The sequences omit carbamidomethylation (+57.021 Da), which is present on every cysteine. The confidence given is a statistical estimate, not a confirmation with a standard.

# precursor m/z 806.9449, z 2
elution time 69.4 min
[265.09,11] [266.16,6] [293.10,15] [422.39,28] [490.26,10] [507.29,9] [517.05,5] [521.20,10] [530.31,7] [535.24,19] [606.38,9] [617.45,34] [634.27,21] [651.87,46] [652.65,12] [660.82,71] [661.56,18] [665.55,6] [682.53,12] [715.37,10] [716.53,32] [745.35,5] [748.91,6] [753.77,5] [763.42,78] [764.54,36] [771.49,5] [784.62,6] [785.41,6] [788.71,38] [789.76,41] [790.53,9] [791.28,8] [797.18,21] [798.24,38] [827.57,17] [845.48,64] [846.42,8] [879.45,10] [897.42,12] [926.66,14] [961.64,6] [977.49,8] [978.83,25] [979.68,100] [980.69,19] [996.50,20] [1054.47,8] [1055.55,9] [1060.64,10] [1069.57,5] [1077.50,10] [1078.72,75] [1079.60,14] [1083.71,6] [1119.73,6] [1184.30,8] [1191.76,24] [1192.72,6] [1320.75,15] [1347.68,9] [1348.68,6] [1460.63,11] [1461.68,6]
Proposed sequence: YEEIVK(+6)EVSTYIK(+6) (99%)
PTMs: a heavy SILAC label on K6 and a heavy SILAC label on K13
Formula: C62[13C]12H117N15O24
Explained intensity: 61%
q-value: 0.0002
Species: Mus musculus
Assignments: 530.31 is y4 | 617.45 is y5 +S | 716.53 is y6 +V | 845.48 is y7 +E | 979.68 is y8 +K(+6) | 1078.72 is y9 +V | 1191.76 is y10 +I | 1320.75 is y11 +E | 660.82 is y11^2+ | 293.10 is b2 +YE | 422.39 is b3 +E | 535.24 is b4 +I | 634.27 is b5 +V | 897.42 is b7 +K(+6)E | 996.50 is b8 +V | 1083.71 is b9 +S | 1347.68 is b11 +TY | 1460.63 is b12 +I | 827.57 is y7-18 | 961.64 is y8-18 | 1060.64 is y9-18 | 517.05 is b4-18 | 879.45 is b7-18 | 265.09 is a2 | 507.29 is a4 | 606.38 is a5 | 1055.55 is a9 | 798.24 is precursor-18^2+ | 846.42 is y7 isotope | 980.69 is y8 isotope | 1079.60 is y9 isotope | 1192.72 is y10 isotope | 1348.68 is b11 isotope | 1461.68 is b12 isotope

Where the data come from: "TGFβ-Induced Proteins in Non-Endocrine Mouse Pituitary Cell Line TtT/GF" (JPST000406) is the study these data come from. Origin (species): Mus musculus. Experimental condition: strain: TtT/GF; material: cultured cells; silac mix: vehicle (light) and TGFβ (heavy); fraction: fraction 5. The enzyme used for digestion was trypsin. Mass spectrometer used: LTQ Orbitrap. Expect fragment mass errors of up to 0.5 m/z.